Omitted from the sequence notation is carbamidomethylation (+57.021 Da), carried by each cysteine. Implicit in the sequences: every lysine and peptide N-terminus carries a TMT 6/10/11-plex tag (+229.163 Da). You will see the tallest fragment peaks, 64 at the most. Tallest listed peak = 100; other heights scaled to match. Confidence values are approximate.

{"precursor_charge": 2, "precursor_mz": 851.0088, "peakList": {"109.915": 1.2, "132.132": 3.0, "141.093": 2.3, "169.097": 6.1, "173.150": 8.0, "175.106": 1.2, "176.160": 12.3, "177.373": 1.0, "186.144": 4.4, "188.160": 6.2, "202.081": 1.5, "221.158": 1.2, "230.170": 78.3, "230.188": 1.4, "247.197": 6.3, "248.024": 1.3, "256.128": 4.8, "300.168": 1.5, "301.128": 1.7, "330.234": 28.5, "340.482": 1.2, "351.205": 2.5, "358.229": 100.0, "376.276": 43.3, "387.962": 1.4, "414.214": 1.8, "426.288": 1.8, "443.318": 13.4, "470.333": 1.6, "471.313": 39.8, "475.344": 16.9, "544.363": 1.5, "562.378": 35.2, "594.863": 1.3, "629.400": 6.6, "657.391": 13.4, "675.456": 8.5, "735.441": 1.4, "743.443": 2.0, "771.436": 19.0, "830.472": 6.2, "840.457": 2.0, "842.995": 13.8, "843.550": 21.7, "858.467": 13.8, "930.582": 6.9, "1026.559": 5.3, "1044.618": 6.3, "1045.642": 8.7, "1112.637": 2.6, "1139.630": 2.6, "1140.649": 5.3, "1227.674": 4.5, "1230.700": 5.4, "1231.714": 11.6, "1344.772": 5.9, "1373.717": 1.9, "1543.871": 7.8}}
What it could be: {"QIWNSPAISVK": "99%"}
Chemical formula: C73[13C]8H131N17[15N]2O20 | Theoretical neutral mass: 1700.0027 Da | Explained intensity: 80% | Bonds covered: 9 of 10 | Source protein: Ribosomal oxygenase 2 (RIOX2, Q8IUF8) | Residues: 429-439 | Species: Homo sapiens
Peaks accounted for: PA internal (169.097), NS internal (202.081), whole tag (230.170), SPA internal (256.128), IW internal (300.168), WN internal (301.128), a1 (330.234), b1 (358.229), y1 (376.276), IWN internal (414.214), a2 (443.318), b2 (471.313), y2 (475.344), y3-H2O (544.363), y3 (562.378), a3 (629.400), b3 (657.391), y4 (675.456), a4 (743.443), b4 (771.436), a5 (830.472), b5-H2O (840.457), y6 (843.550), b5 (858.467), y7 (930.582), b7 (1026.559), y8 (1044.618), y9 (1230.700)

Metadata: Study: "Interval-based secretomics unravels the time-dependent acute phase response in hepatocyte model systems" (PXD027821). The sample was obtained from Homo sapiens. Sample conditions: material: secretome (cell culture supernatant). Enzyme used for proteolysis: trypsin. These spectra were measured on Q Exactive.